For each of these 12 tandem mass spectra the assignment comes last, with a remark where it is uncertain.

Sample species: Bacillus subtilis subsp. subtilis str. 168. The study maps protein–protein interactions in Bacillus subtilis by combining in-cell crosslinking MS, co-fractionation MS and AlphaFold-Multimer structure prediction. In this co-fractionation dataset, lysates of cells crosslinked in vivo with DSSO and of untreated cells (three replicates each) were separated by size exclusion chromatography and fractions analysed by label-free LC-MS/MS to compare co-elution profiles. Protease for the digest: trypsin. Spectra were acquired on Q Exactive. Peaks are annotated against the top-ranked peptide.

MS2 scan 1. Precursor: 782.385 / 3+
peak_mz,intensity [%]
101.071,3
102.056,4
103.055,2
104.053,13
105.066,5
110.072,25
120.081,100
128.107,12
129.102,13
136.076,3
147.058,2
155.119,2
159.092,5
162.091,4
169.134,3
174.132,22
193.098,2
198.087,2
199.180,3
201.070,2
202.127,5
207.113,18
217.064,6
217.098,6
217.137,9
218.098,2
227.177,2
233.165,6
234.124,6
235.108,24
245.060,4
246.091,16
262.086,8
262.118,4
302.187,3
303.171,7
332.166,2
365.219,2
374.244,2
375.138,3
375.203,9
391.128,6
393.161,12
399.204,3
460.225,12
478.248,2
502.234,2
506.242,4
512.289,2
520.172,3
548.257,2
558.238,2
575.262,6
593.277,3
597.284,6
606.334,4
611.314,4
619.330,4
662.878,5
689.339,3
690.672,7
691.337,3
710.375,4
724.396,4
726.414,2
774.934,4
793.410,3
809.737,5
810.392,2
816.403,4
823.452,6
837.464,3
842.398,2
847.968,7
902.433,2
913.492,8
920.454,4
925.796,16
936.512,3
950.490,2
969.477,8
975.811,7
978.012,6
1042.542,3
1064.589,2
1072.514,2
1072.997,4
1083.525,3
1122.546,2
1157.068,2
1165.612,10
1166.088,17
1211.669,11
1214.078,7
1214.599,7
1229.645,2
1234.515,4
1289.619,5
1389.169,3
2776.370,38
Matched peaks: y5 at 460.23, y6 at 597.28, y7 at 710.38, y8 at 823.45, y10 at 1064.59, y11 at 1211.67, y11^2 at 606.33, y12^2 at 662.88, y15^2 at 847.97, y16^2 at 913.49, y17^2 at 978.01, y18^2 at 1042.54, b2 at 262.09, b3 at 391.13, b4 at 520.17, y14-NH3^2 at 774.93, b2-CH4SO at 198.09, b2-NH3 at 245.06, int(IIF) at 374.24, int(MEQI) at 502.23, imm. Q at 101.07, imm. E at 102.06, imm. M at 104.05, imm. H at 110.07, imm. F at 120.08
Assignment: M[+15.9949]NEEMEQIIFQIILHGGNGR
Confidence: 99%
Mods: oxidation on M1
Molecular formula: C100H161N29O32S2
Calculated mass: 2344.1304 Da
Bond coverage: 11 of 19
From protein: Lichenan-specific phosphotransferase enzyme IIA component (licA, P46319)
Neutral mass: 2344.133 Da

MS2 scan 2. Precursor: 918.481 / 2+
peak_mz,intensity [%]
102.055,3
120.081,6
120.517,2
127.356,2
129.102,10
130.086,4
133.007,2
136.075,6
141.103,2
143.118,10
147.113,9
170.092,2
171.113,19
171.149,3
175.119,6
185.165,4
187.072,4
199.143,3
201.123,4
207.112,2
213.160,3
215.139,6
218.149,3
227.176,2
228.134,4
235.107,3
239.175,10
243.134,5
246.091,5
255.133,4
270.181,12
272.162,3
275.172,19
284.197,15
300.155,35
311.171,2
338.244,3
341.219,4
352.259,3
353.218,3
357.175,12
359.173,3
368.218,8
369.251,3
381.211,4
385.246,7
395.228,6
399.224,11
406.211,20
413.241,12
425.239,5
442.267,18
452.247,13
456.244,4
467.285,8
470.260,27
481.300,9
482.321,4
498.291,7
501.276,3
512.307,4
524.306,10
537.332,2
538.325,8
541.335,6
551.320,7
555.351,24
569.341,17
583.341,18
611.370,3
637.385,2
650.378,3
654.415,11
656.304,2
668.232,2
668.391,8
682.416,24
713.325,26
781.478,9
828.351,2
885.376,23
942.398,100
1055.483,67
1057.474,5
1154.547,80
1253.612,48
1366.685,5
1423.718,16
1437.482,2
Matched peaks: y1 at 147.11, y2 at 218.15, y3 at 275.17, y4 at 406.21, y6 at 656.30, y7 at 713.33, y8 at 828.35, y9 at 885.38, y10 at 942.40, y11 at 1055.48, y12 at 1154.55, y13 at 1253.61, y14 at 1366.69, y15 at 1423.72, b2 at 171.11, b3 at 284.20, b4 at 413.24, b5 at 470.26, b6 at 583.34, b7 at 682.42, b8 at 781.48, y1-H2O at 129.10, y1-NH3 at 130.09, y2-NH3 at 201.12, b4-H2O at 395.23, b5-H2O at 452.25, a2 at 143.12, a4 at 385.25, a5 at 442.27, a6 at 555.35, a7 at 654.42, int(VV-CO) at 171.15, int(LV-CO) at 185.17, int(EG) at 187.07, int(VV) at 199.14, int(LV) at 213.16, int(IE-CO) at 215.14, int(IGG) at 228.13, int(IE) at 243.13, int(GLV) at 270.18, int(GIE) at 300.16, int(GIEG) at 357.18, int(GLVV) at 369.25, int(EGLV) at 399.22, imm. E at 102.06, imm. Y at 136.08
Assignment: LGIEGLVVIGGDGSYMGAK
Confidence: 99%
Mods: none
Molecular formula: C81H134N20O26S
Calculated mass: 1834.9499 Da
Bond coverage: 16 of 18
From protein: ATP-dependent 6-phosphofructokinase (pfkA, O34529)
Neutral mass: 1834.947 Da

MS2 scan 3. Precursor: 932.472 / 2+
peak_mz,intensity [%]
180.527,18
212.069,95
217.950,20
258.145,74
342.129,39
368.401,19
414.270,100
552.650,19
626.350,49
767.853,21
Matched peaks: y4 at 414.27, y6 at 626.35, b3 at 258.15, int(PED) at 342.13
Assignment: SGLTPEDYVIYPDPAVK
Confidence: 60%
Other candidates: something unlisted, 40%
Neutral mass: 1862.929 Da

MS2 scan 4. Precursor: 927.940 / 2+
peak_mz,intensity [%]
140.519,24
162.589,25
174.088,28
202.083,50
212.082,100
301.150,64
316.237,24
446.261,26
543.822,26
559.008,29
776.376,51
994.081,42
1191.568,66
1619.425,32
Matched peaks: y4 at 446.26, y7 at 776.38, b2 at 202.08, b3 at 301.15, a2 at 174.09
Assignment: NSVDTFNTTVTNDLGEK
Confidence: 90%
Mods: none
Molecular formula: C77H123N21O32
Calculated mass: 1853.8643 Da
Bond coverage: 4 of 16
From protein: Methyl-accepting chemotaxis protein McpB (mcpB, P39215)
Neutral mass: 1853.865 Da

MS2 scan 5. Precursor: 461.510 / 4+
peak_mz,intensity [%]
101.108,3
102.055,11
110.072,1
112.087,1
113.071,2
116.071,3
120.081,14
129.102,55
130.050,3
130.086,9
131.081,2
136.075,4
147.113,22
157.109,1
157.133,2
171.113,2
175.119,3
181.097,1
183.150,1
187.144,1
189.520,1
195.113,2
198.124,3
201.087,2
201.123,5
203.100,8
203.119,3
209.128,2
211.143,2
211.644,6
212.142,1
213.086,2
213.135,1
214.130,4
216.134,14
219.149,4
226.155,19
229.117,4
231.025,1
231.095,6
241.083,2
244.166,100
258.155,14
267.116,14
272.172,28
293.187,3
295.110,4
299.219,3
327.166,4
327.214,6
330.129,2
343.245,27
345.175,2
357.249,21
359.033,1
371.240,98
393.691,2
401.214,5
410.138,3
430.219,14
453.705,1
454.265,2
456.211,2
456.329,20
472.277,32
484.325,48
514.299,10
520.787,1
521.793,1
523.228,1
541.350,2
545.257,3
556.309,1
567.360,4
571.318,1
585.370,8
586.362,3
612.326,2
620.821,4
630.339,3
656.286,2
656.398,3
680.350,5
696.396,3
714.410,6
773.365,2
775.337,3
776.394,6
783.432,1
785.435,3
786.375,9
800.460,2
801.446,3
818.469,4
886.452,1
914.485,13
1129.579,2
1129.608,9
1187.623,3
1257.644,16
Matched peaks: y1 at 147.11, y2 at 244.17, y3 at 357.25, y4 at 472.28, y6 at 656.40, y7 at 785.44, y8 at 914.49, y9^2 at 521.79, y10 at 1129.61, y12^2 at 680.35, b2 at 258.16, b3 at 371.24, b4 at 484.33, b5 at 585.37, b5^2 at 293.19, b6 at 714.41, b7 at 801.45, b10 at 1187.62, y1-H2O at 129.10, y1-NH3 at 130.09, y2-H2O at 226.16, y4-H2O at 454.27, b5-H2O at 567.36, b6-H2O at 696.40, b7-H2O at 783.43, b9-H2O^2 at 520.79, a3 at 343.25, a4 at 456.33, int(LP-CO) at 183.15, int(SK-H2O) at 198.12, int(EA) at 201.09, int(ID-CO) at 201.12, int(LP) at 211.14, int(SK) at 216.13, int(ID) at 229.12, int(ESK-H2O) at 327.17, int(EEA) at 330.13, int(ESK) at 345.18, imm. K at 101.11, imm. E at 102.06, imm. R-NH3 at 112.09
Assignment: RTLLTESKEEAIDLPK
Confidence: 99%
Mods: none
Molecular formula: C80H139N21O28
Calculated mass: 1842.0098 Da
Bond coverage: 13 of 15
From protein: Phosphoglucomutase (pgcA, P18159)
Neutral mass: 1842.011 Da

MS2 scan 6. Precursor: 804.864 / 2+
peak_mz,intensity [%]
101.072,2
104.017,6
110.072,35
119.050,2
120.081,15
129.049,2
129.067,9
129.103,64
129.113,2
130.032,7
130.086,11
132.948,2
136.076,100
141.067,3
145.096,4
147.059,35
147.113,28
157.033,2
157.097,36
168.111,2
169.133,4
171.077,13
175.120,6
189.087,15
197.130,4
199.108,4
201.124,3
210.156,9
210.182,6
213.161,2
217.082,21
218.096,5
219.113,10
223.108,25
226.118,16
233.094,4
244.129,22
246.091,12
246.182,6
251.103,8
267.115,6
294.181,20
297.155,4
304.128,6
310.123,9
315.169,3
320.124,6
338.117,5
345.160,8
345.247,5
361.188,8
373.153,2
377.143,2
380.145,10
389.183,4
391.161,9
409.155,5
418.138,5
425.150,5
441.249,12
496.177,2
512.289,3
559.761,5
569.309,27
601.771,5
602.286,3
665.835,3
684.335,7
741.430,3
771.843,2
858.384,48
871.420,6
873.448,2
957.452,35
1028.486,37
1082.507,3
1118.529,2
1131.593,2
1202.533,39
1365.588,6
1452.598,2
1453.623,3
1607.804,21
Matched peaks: y1 at 147.11, y2 at 294.18, y3 at 441.25, y4 at 512.29, y5 at 569.31, y6 at 684.34, y7 at 858.38, y8 at 957.45, y9 at 1028.49, y10 at 1202.53, y10^2 at 601.77, y11 at 1365.59, b2 at 157.10, b3 at 244.13, y1-NH3 at 130.09, b3-H2O at 226.12, b4-H2O at 389.18, a2 at 129.10, int(GA-CO) at 101.07, int(GA) at 129.07, int(C[+71.0371]A-CO) at 218.10, int(AF) at 219.11, int(SY-CO) at 223.11, int(SY-H2O) at 233.09, int(C[+71.0371]A) at 246.09, int(SY) at 251.10, int(YC[+71.0371]-CO) at 310.12, int(YC[+71.0371]) at 338.12, int(C[+71.0371]AV) at 345.16, int(DGAF) at 391.16, int(YC[+71.0371]A) at 409.16, int(C[+71.0371]DGA) at 418.14, int(SYC[+71.0371]) at 425.15, imm. F at 120.08, imm. Y at 136.08
Assignment: GVSYC[+71.0371]AVC[+71.0371]DGAFFK
Confidence: 90%
From protein: Thioredoxin reductase (trxB, P80880)
Neutral mass: 1607.713 Da

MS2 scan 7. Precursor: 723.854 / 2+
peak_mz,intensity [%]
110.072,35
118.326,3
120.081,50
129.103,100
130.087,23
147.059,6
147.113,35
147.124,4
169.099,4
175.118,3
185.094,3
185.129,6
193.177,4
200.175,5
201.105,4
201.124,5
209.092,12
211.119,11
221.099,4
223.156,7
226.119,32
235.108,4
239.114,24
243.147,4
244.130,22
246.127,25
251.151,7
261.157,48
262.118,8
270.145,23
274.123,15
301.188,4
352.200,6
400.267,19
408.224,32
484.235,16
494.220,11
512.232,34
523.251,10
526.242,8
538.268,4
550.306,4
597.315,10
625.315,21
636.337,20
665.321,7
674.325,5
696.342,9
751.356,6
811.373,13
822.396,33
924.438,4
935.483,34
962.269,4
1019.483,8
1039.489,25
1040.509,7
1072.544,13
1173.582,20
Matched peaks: y1 at 147.11, y2 at 261.16, y3 at 408.22, y4 at 523.25, y5 at 636.34, y6 at 751.36, y7 at 822.40, y8 at 935.48, y9 at 1072.54, y10 at 1173.58, y11^2 at 674.33, b2 at 274.12, b4 at 512.23, b5 at 625.32, b6 at 696.34, b7 at 811.37, b9 at 1039.49, y1-H2O at 129.10, y1-NH3 at 130.09, y2-H2O at 243.15, y2-NH3 at 244.13, y11-H2O^2 at 665.32, b4-H2O at 494.22, a2 at 246.13, a4 at 484.24, a5 at 597.32, int(IA) at 185.13, int(TH-CO) at 211.12, int(HI-CO) at 223.16, int(TH) at 239.11, int(HI) at 251.15, int(FN) at 262.12, int(THI) at 352.20, int(C[+71.0371]THI) at 526.24, imm. H at 110.07, imm. F at 120.08
Assignment: VC[+71.0371]THIADLDFNK
Confidence: 90%
From protein: Uncharacterized ABC transporter ATP-binding protein YkpA (ykpA, O31716)
Neutral mass: 1445.693 Da

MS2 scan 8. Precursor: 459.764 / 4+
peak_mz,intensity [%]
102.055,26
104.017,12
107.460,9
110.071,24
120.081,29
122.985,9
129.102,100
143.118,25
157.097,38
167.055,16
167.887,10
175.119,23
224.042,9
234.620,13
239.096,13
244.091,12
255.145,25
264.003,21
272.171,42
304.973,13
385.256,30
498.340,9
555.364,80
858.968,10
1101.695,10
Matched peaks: y1 at 175.12, y2 at 272.17, y3 at 385.26, y4 at 498.34, y5 at 555.36, b2 at 157.10, y2-NH3 at 255.15, a2 at 129.10, int(DQ) at 244.09, imm. E at 102.06
Assignment: GVDQIRPLSSEVGLLPR
Confidence: 90%
Mods: none
Molecular formula: C80H138N24O25
Calculated mass: 1835.0265 Da
Bond coverage: 6 of 16
From protein: Polyribonucleotide nucleotidyltransferase (pnp, P50849)
Neutral mass: 1835.027 Da

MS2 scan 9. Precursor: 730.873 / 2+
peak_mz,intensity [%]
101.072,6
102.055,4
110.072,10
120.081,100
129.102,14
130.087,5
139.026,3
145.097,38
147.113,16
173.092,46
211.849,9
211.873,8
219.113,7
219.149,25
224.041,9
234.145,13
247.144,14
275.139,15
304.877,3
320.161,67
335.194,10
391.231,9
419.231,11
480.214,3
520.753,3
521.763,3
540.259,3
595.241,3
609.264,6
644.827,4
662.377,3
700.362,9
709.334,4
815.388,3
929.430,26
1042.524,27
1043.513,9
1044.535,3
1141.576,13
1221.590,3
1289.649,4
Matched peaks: y1 at 147.11, y2 at 234.15, y3 at 335.19, y6 at 700.36, y7 at 815.39, y8 at 929.43, y9 at 1042.52, y9^2 at 521.76, y10 at 1141.58, y11^2 at 644.83, b2 at 173.09, b3 at 320.16, b4 at 419.23, y1-H2O at 129.10, y1-NH3 at 130.09, a2 at 145.10, a4 at 391.23, int(AF) at 219.11, int(FV-CO) at 219.15, int(FV) at 247.14, imm. E at 102.06, imm. H at 110.07, imm. F at 120.08
Assignment: TAFVLNDHEVTSK
Confidence: 99%
Mods: none
Molecular formula: C64H101N17O22
Calculated mass: 1459.7307 Da
Bond coverage: 9 of 12
From protein: Adenine deaminase (adeC, P39761)
Neutral mass: 1459.731 Da

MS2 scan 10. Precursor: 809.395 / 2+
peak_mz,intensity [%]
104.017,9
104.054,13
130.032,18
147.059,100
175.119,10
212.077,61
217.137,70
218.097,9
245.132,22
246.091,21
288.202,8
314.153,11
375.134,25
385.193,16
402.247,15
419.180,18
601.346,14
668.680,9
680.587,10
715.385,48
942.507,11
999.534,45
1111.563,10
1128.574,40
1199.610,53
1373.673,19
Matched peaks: y1 at 175.12, y2 at 288.20, y3 at 402.25, y5 at 601.35, y6 at 715.39, y8 at 942.51, y9 at 999.53, y10 at 1128.57, y11 at 1199.61, y12 at 1373.67, b2 at 245.13, b3 at 419.18, y10-NH3 at 1111.56, a2 at 217.14, int(C[+71.0371]A-CO) at 218.10, int(C[+71.0371]A) at 246.09, int(C[+71.0371]AE) at 375.13, imm. M at 104.05
Assignment: MLC[+71.0371]AEGNINAQNLR
Confidence: 90%
From protein: Replicative DNA helicase DnaC (dnaC, P37469)
Neutral mass: 1616.775 Da

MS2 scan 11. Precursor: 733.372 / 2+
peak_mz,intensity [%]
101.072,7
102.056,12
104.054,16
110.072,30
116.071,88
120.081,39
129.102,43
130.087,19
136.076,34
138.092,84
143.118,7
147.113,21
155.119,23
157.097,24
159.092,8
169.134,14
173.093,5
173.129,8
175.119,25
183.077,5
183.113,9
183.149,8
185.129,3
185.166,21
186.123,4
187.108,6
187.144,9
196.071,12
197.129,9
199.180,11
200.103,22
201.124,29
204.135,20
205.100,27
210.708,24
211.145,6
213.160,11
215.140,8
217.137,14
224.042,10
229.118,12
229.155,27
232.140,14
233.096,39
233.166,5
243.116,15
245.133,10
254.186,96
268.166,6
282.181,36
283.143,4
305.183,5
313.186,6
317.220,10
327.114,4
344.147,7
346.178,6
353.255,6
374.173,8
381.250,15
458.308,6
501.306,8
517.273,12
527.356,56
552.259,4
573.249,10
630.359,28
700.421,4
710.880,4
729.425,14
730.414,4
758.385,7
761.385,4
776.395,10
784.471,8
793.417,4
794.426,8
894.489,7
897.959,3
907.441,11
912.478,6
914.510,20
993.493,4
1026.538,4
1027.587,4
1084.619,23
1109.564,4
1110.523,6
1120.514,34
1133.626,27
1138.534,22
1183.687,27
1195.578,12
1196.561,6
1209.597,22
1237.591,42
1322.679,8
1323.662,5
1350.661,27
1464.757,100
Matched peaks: y1 at 116.07, y2 at 229.16, b2 at 229.12, b3 at 344.15, b6 at 776.40, b7 at 907.44, b10 at 1138.53, b11 at 1237.59, b12 at 1350.66, y2-H2O at 211.15, b6-H2O at 758.39, b10-H2O at 1120.51, a1 at 102.06, a2 at 201.12, a10 at 1110.52, a11 at 1209.60, a12 at 1322.68, imm. M at 104.05, imm. Y at 136.08
Assignment: EVDRYLMGSSVLP
Confidence: 99%
Mods: none
Molecular formula: C64H104N16O21S
Calculated mass: 1464.7283 Da
Bond coverage: 7 of 12
From protein: Glutamate synthase [NADPH] small chain (gltB, O34399)
Neutral mass: 1464.729 Da

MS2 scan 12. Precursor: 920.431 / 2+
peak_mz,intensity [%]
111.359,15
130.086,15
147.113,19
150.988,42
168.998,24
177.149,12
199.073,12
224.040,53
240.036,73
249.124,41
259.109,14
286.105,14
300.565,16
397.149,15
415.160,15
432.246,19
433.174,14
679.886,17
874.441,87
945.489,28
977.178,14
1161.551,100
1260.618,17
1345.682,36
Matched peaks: y1 at 147.11, y7 at 874.44, y8 at 945.49, y10 at 1161.55, y11 at 1260.62, y1-NH3 at 130.09, a2 at 249.12
Assignment: EFSSEVSEAPHEHNLK
Confidence: 90%
Mods: none
Molecular formula: C79H118N22O29
Calculated mass: 1838.8435 Da
Bond coverage: 5 of 15
From protein: Uncharacterized protein YabN (yabN, P37556)
Neutral mass: 1838.847 Da